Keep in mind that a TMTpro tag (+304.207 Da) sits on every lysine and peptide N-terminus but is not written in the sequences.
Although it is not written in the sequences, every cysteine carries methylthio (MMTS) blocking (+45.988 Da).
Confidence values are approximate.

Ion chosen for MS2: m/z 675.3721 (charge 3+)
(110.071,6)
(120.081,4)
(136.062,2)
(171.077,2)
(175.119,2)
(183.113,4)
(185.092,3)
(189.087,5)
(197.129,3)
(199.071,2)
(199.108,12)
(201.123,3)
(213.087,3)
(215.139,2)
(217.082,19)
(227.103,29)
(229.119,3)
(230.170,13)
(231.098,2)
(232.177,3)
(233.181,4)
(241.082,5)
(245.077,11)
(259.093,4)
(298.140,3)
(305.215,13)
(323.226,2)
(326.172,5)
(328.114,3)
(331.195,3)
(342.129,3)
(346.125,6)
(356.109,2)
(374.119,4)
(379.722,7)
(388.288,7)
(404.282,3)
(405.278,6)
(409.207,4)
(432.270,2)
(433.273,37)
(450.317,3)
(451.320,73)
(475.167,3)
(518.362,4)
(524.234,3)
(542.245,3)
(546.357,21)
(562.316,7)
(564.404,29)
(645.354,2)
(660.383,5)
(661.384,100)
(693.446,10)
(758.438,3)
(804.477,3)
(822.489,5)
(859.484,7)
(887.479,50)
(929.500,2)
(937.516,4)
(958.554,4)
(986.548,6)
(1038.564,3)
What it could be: {"QIDPEVTDEEIK": "firm"}
Molecular formula: C76[13C]14H148N16[15N]4O31; Calculated mass: 2023.0970 Da; Precursor mass error: -1.3 ppm; Share of listed intensity explained: 85%
Peak labels: y1+ = 451.32, y2+ = 564.40, y3+ = 693.45, y4+ = 822.49, y5+ = 937.52, y6+ = 1038.56, b1+ = 433.27, b2+ = 546.36, b3+ = 661.38, b4+ = 758.44, b5+ = 887.48, b6+ = 986.55, y4-H2O+ = 804.48, a1+ = 405.28, a2+ = 518.36, a5+ = 859.48, a6+ = 958.55, internal VT-H2O = 183.11, internal DP-CO = 185.09, internal TD-CO = 189.09, internal TD-H2O = 199.07, internal PE-CO = 199.11, internal VT = 201.12, internal DP = 213.09, internal TD = 217.08, internal PE = 227.10, internal ID = 229.12, internal EE-CO = 231.10, internal EE-H2O = 241.08, internal DE = 245.08, internal EE = 259.09, internal IDP = 326.17, internal TDE-H2O = 328.11, internal DPE = 342.13, internal TDE = 346.13, internal DEE-H2O = 356.11, internal DEE = 374.12, internal TDEE = 475.17, internal PEVTD = 542.25, whole tag = 305.22

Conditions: The sample derives from Homo sapiens. Sample conditions: strain: LNCaP; material: nuclear lysate. Digested with trypsin. Spectra were recorded on Orbitrap Exploris 480 using HCD fragmentation.